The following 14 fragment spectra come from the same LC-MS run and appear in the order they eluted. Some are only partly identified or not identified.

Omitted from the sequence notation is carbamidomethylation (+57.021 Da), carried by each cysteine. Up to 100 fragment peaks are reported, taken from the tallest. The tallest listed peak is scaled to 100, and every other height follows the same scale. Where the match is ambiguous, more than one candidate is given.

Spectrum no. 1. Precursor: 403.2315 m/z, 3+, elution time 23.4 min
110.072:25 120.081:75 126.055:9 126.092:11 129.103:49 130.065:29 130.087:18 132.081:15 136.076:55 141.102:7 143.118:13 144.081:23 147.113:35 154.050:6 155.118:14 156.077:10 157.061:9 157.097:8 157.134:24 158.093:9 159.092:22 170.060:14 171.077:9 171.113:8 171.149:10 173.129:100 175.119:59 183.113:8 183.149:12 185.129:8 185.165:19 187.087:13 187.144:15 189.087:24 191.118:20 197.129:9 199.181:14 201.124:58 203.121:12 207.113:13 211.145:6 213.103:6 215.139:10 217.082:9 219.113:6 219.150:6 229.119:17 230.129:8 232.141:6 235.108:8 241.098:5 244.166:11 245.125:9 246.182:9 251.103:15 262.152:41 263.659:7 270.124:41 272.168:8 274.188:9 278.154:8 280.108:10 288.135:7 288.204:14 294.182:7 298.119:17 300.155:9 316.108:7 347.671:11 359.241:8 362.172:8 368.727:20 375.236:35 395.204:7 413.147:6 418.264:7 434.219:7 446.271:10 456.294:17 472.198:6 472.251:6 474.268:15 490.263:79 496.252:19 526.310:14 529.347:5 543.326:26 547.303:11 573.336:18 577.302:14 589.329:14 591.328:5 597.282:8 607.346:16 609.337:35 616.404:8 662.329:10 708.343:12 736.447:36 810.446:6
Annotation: y1 +R 175.119, y2 +L 288.204, y4 +HT 526.310, y4(2+) 263.659, y6 +PL 736.447, y6(2+) 368.727, y7(2+) +V 418.264, b2 +SE 217.082, y1-NH3 158.093, a2 189.087, immonium H 110.072
Proposed sequence: SEGVVPLHTLR 0.75; or something else 0.25

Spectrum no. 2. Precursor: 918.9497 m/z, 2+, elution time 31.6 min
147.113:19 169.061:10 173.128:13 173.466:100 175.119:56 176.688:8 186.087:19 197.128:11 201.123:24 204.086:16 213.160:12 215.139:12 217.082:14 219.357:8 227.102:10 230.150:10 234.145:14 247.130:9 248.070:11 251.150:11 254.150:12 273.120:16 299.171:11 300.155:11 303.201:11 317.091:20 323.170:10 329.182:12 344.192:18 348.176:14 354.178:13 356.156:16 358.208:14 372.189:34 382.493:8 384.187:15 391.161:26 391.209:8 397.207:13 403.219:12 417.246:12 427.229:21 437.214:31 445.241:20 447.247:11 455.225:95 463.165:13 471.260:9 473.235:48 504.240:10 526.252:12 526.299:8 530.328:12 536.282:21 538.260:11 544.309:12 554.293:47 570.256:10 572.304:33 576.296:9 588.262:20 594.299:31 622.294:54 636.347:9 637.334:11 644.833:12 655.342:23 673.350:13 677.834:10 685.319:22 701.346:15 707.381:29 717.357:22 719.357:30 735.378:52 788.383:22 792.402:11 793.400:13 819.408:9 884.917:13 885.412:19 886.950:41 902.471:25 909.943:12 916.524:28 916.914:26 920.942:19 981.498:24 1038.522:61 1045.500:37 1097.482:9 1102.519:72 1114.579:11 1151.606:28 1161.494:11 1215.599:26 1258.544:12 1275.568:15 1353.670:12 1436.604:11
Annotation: y1 +R 175.119, y7 819.408, y9 +PE 1045.500, y10 +G 1102.519, y11 +L 1215.599, b2 +GQ 186.087, b3 +L 299.171, b6 +EGH 622.294, b7 +L 735.378, b8 +G 792.402, y2-NH3 273.120, y9-CH4SO 981.498, y10-CH4SO 1038.522, y11-CH4SO 1151.606, b2-NH3 169.061, a6 594.299, a7 707.381, p-CH4SO(2+) 886.950, p-H2O(2+) 909.943
Proposed sequence: GQLEGHLGPETPLAM[Oxidation]DR 0.85; or something else 0.15
Mods: oxidation on M15; Residues the ladder does not order: G1-Q2, E4-H6, P9-E10, T11-D16

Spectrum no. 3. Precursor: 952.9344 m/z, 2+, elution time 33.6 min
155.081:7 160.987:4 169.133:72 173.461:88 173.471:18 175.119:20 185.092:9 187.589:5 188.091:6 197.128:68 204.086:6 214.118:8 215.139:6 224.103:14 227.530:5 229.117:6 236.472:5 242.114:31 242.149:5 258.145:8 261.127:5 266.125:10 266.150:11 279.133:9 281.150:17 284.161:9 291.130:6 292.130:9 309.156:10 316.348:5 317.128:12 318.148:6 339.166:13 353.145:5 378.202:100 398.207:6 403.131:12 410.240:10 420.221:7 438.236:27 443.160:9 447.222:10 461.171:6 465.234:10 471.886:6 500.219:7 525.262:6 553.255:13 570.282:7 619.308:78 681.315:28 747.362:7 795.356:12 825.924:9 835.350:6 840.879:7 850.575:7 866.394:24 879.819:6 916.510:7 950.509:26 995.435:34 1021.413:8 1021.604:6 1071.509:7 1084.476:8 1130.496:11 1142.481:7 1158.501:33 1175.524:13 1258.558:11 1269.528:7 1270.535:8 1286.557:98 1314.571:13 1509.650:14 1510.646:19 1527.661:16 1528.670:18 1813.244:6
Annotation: y2 +VY 281.150, y3 +P 378.202, y4 +S 465.234, y6 +PG 619.308, y7 +Q 747.362, b3 +GVC 317.128, b5 +VH 553.255, b6 +Q 681.315, b7 +N 795.356, b8 +A 866.394, b9 +E 995.435, b10 +Y 1158.501, b11 +Q 1286.557, b14 +PGS 1527.661, y4-H2O 447.222, b11-NH3 1269.528, b14-H2O 1509.650, b14-NH3 1510.646, a5 525.262, a11 1258.558, internal-PG 155.081, internal-PV-CO 169.133, internal-SP 185.092, internal-PV 197.128, internal-PGS-H2O 224.103, internal-PGS 242.114, internal-HQ 266.125, internal-SPV-H2O 266.150, internal-SPV 284.161, internal-YQ 292.130, internal-PGSP 339.166, internal-PGSPV 438.236, b11-NH3 M+1 1270.535, b14 M+1 1528.670
Proposed sequence: GVCVHQNAEYQPGSPVY 0.99
Mods: only the fixed ones; Residues the ladder does not order: G1-C3, V4-H5, P12-G13, V16-Y17

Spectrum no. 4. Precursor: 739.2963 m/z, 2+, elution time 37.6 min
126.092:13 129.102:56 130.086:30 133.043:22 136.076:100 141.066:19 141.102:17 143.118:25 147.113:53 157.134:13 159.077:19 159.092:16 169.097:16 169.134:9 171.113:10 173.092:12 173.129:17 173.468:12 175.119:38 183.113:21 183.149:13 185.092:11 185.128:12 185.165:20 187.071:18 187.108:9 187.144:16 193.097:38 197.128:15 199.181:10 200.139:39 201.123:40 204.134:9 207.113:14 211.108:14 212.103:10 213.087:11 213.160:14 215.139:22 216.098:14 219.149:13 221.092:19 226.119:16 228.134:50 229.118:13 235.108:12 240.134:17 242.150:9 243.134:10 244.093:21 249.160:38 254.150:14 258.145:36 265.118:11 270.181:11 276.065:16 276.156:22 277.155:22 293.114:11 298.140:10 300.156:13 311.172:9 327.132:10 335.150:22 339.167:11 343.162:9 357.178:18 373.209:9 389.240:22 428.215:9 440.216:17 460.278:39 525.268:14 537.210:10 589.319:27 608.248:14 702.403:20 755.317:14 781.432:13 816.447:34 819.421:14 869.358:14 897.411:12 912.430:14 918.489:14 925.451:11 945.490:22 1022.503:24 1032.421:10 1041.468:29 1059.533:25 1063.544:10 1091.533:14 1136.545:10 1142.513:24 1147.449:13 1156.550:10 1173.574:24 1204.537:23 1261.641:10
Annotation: y1 +R 175.119, y2 +C 335.150, y4 +SD 537.210, y5 +A 608.248, y6 +F 755.317, y7 +N 869.358, y8 +Y 1032.421, y9 +D 1147.449, b2 +GL 171.113, a2 143.118, immonium C(cam) 133.043, immonium Y 136.076
Proposed sequence: GLCDYNFASDCR 0.90
Mods: only the fixed ones; Residues the ladder does not order: G1-L2, S9-D10

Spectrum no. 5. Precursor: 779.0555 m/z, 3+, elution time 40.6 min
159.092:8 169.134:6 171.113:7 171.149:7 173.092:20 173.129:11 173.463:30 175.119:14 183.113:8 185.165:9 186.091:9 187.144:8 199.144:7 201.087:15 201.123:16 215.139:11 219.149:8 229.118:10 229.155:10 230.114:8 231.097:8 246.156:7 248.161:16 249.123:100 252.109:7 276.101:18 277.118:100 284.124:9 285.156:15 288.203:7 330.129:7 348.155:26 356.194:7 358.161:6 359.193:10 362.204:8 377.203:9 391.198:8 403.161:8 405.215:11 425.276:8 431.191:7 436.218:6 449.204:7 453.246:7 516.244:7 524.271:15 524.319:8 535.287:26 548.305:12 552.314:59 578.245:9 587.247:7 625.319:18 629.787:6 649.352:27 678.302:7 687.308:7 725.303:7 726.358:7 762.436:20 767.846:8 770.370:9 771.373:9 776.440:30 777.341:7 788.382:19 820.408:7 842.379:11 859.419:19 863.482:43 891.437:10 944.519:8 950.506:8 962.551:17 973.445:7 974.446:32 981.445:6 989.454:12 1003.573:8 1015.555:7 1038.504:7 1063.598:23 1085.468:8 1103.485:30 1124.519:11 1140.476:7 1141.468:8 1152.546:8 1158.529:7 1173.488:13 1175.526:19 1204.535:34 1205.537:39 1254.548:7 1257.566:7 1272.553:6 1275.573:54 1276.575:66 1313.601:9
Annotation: y2 +TK 248.161, y4 +GG 362.204, y6 +SV 548.305, y7 +T 649.352, y8 +L 762.436, y9 +T 863.482, y10 +V 962.551, y11 +T 1063.598, b2 +AE 201.087, b3 +E 330.129, b11 1173.488, b11(2+) 587.247, b12 +V 1272.553, b13(2+) +T 687.308, b11-H2O(2+) 578.245, b12-H2O 1254.548, b13-H2O(2+) 678.302, a2 173.092
Proposed sequence: AEETKDEGPSEVTVTLTSVGGTK 0.99
Mods: none; Residues the ladder does not order: A1-E2, T4-E11, S18-V19, T22-K23

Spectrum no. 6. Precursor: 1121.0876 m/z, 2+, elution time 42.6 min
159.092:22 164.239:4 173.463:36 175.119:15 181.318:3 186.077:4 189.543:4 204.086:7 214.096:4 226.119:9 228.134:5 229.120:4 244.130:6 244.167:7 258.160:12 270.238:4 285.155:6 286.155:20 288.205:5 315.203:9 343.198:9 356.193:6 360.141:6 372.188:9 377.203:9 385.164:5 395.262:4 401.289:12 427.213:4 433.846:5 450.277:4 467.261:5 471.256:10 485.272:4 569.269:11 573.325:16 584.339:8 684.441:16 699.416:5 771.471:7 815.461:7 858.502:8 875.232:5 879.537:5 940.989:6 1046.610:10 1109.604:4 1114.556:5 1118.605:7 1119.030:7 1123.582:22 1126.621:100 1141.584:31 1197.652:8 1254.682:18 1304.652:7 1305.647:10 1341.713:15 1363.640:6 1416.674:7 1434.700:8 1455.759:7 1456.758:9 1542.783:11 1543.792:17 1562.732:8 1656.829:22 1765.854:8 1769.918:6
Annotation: y1 +R 175.119, y2 +I 288.205, b4 372.188, b5 +V 471.256, b6 +L 584.339
Proposed sequence: NSVAVLM[Oxidation]KN[Deamidated]LYSKNPNYIR 0.30; or NSVAVLM[Oxidation]KNLYSKNPN[Deamidated]YIR 0.10; or TEDLWVEERFQAHVARVR 0.10; or NSVAVLM[Oxidation]KNLYSKN[Deamidated]PNYIR 0.10; or something else 0.40

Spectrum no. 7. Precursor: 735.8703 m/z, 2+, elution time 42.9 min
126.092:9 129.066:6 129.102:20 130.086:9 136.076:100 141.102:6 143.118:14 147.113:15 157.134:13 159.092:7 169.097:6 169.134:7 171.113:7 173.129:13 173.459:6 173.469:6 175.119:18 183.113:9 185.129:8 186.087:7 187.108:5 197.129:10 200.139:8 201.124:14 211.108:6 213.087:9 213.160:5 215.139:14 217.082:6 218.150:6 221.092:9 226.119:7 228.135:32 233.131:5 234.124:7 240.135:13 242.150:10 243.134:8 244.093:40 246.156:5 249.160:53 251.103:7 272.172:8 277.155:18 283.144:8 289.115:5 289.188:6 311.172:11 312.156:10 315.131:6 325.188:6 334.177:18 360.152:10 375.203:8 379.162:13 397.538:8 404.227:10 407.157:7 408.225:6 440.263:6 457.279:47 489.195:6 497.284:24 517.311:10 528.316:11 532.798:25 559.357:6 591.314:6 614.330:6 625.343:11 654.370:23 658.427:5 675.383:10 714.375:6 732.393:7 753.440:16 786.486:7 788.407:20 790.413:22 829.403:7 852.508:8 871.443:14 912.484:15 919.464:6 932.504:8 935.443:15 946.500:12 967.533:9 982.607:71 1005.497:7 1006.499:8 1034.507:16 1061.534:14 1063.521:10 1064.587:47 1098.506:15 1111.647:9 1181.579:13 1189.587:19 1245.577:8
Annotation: y1 +R 175.119, y4 +ATG 404.227, y5 +L 517.311, y6 +H 654.370, y7 +V 753.440, y8 +V 852.508, y9 +D 967.533, y10 +P 1064.587, y10(2+) 532.798, y11(2+) +Y 614.330, b2 +AG 129.066, b3 +D 244.093, b4 +Y 407.157, a4 379.162, internal-PDV 312.156, immonium Y 136.076
Proposed sequence: AGDYPDVVHLATGR 0.99
Mods: none; Residues the ladder does not order: A1-G2, A11-G13

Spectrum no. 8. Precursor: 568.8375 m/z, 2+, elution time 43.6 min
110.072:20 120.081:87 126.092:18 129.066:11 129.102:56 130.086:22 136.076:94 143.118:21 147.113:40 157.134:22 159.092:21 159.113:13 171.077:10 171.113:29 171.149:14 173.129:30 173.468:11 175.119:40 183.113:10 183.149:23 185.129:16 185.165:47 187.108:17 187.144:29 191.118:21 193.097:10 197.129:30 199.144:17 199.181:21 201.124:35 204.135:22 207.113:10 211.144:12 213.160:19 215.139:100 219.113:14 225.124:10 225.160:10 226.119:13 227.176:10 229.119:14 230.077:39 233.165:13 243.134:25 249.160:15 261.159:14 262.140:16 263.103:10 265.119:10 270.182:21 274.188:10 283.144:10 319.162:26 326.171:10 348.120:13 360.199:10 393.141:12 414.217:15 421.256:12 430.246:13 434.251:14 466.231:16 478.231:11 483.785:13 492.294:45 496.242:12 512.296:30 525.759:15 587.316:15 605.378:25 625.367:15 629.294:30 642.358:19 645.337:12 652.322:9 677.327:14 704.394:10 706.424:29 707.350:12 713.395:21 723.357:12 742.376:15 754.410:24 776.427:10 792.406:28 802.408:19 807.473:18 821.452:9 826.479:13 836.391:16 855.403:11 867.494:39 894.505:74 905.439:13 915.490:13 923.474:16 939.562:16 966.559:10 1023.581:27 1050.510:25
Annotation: y1 +K 147.113, y2 +D 262.140, y5 +HLL 625.367, y6 +E 754.410, y7 +I 867.494, y7(2+) 434.251, y8 +V 966.559, y8(2+) 483.785, y9 +G 1023.581, y9(2+) 512.296, b2 +IG 171.113, b3 +V 270.182, y1-H2O 129.102, y1-NH3 130.086, a2 143.118, immonium H 110.072
Proposed sequence: IGVIEHLLDK 0.75; or something else 0.25

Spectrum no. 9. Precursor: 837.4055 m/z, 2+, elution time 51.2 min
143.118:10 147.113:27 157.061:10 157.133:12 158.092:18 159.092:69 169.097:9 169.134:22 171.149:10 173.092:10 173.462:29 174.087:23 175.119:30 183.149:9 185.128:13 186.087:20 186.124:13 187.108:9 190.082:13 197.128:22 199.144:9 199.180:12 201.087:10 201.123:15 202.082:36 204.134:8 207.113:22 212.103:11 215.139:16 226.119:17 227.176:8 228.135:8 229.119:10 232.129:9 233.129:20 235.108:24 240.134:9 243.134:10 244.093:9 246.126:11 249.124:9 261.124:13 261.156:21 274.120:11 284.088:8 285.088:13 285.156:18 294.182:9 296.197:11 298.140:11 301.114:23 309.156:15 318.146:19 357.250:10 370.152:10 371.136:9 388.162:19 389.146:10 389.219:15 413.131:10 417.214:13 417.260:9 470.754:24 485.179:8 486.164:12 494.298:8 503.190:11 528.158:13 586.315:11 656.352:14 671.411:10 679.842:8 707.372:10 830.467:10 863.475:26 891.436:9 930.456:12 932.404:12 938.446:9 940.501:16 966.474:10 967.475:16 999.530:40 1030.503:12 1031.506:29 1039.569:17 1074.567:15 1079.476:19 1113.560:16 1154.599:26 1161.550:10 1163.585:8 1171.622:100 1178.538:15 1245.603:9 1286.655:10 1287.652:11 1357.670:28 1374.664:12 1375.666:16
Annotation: y2 +VN 232.129, y8 863.475, y10 +PN 1074.567, y11 +P 1171.622, y11(2+) 586.315, y12 +D 1286.655, b2 +NS 202.082, b3 +W 388.162, b4 +D 503.190, y11-NH3 1154.599, b3-H2O 370.152, b3-NH3 371.136, b4-H2O 485.179, b4-NH3 486.164, a2 174.087, internal-GIN 285.156, internal-PPN 309.156, internal-SWD 389.146, internal-PPNPHI 656.352, immonium W 159.092, y12 M+1 1287.652
Proposed sequence: NSWDPPNPHIGINVN 0.90
Mods: none; Residues the ladder does not order: N1-S2, P6-N7, P8-N13, V14-N15

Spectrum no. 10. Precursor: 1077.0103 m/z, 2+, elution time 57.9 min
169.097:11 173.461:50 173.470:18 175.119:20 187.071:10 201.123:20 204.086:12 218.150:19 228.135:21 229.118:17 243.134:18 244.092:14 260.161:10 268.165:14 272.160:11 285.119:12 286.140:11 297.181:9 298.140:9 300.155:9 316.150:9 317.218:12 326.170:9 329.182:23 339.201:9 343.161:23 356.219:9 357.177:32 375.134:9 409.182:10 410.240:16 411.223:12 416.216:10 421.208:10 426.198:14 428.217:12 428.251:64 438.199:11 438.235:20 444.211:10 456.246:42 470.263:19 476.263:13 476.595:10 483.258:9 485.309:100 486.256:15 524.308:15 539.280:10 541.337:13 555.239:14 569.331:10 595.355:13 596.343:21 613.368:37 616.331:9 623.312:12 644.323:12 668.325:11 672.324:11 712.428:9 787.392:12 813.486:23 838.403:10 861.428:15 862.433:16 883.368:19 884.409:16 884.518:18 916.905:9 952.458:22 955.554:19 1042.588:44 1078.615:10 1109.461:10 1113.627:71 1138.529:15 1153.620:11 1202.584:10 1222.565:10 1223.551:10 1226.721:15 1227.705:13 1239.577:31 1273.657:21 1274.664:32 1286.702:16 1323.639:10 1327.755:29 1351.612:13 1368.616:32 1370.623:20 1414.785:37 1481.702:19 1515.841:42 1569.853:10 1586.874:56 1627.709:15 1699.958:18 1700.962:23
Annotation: y2 +LQ 260.161, y4 +PE 486.256, y5 +H 623.312, y7 +SQ 838.403, y8 +N 952.458, y9 +W 1138.529, y10 +T 1239.577, y11 +E 1368.616, y12 +I 1481.702, b2 +VE 229.118, b3 +S 316.150, b7 672.324, y2-NH3 243.134, b3-H2O 298.140, a2 201.123, a7 644.323
Proposed sequence: VESEGGLIETWNSQHPELQ 0.90
Mods: none; Residues the ladder does not order: V1-E2, E4-L7, S13-Q14, P16-E17, L18-Q19

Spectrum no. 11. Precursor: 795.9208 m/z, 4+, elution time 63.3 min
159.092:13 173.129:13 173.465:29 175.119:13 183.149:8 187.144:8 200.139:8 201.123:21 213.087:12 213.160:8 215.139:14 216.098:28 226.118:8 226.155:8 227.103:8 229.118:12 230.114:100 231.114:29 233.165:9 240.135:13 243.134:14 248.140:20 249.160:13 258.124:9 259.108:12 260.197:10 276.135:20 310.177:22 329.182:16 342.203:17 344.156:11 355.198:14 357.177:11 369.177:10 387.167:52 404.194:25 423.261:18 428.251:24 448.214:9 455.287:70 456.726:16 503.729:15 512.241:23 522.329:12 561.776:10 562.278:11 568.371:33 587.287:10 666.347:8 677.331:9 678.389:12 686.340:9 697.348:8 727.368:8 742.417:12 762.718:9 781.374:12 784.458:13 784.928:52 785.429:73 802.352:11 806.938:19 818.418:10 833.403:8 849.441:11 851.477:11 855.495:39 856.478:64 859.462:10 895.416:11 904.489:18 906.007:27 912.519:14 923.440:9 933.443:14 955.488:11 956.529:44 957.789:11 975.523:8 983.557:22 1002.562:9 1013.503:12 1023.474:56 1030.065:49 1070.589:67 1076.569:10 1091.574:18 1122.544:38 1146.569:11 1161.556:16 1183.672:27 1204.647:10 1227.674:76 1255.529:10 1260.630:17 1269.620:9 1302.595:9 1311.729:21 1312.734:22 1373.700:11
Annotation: no ion series assigned
Proposed sequence: not identified

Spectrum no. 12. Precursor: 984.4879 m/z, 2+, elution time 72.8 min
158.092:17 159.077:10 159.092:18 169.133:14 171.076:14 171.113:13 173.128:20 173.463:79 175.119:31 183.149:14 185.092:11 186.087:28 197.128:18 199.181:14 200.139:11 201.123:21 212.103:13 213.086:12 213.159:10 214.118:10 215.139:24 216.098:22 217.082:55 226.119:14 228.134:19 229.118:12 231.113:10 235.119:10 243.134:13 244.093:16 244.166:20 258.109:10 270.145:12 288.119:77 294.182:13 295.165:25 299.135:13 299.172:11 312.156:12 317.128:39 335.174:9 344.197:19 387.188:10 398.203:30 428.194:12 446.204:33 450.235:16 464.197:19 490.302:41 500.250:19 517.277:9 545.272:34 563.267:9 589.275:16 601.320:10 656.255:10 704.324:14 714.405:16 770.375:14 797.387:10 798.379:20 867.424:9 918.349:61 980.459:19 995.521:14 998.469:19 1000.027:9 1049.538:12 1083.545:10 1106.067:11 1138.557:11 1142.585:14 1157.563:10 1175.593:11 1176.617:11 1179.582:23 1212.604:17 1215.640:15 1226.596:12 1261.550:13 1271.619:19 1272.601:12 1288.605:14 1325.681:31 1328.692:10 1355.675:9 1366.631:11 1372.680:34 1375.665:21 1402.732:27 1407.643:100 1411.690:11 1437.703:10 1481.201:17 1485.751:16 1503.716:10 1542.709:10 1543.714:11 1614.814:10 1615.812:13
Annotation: y2 +IY 295.165, b2 +NA 186.087, b3 +M 317.128, b4 +F 464.197, b5 +V 563.267, b11 1288.605, b14-H2O 1542.709, b14-NH3 1543.714, a2 158.092
Proposed sequence: NAMFVPHYTLNANSIIY 0.75; or something else 0.25

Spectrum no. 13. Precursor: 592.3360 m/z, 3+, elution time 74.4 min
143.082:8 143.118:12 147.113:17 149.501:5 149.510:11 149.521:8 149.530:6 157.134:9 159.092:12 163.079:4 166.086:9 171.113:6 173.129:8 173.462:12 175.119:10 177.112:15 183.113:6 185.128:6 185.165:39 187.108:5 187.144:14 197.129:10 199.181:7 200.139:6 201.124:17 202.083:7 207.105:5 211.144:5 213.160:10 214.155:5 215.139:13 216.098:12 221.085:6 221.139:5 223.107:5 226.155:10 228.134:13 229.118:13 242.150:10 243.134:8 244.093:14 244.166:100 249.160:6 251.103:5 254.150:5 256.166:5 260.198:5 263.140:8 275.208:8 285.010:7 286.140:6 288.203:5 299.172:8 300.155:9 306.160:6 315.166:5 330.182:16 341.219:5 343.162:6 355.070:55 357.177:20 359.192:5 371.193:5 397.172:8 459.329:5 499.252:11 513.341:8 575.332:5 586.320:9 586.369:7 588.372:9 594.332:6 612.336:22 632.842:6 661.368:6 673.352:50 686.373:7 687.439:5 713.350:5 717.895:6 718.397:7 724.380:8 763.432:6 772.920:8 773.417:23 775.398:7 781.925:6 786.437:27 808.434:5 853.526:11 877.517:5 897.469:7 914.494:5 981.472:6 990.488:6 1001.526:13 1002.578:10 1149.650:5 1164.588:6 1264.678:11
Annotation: y1 +K 147.113, y2 +I 260.198, y5 +PGV 513.341, y7 +SY 763.432, b2 +LN 228.134, b3 +D 343.162, b6 +LEQ 713.350, b8 +LA 897.469, a2 200.139, a3 315.166
Proposed sequence: LNDLEQLALSYPGVIK picked at isotope +2 0.70; or something else 0.30

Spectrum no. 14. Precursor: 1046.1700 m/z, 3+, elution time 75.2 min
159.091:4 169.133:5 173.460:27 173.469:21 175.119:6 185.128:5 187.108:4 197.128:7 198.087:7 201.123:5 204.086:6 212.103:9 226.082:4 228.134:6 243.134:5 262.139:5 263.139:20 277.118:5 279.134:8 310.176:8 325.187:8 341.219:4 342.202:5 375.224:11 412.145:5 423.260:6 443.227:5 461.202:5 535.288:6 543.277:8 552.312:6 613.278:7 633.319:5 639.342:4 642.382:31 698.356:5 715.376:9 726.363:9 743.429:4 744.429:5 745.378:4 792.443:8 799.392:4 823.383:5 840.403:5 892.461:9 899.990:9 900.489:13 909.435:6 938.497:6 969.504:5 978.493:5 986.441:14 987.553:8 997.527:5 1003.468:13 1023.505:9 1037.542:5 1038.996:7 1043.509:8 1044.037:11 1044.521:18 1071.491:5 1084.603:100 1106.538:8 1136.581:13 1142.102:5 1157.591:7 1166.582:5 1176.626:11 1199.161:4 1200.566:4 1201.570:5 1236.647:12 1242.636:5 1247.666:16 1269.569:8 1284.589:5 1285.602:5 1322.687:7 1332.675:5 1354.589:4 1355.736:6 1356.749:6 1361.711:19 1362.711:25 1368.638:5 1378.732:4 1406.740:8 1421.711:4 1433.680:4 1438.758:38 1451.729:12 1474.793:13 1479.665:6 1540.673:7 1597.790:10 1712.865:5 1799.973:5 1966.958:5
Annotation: y2 +YK 310.176, y3 +I 423.260, y8 1037.542, y9 +E 1166.582, b8 978.493, b13 1479.665, b22-NH3(2+) 1284.589
Proposed sequence: YPAYEILQQNGSDITEFEYVSHQIYK picked at isotope +1 0.65; or YPAYEILQQN[Deamidated]GSDITEFEYVSHQIYK 0.15; or something else 0.20

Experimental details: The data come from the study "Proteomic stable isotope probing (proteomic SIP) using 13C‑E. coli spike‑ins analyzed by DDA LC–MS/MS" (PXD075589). The protease used was trypsin. How were the spectra acquired? On Orbitrap Fusion, using HCD.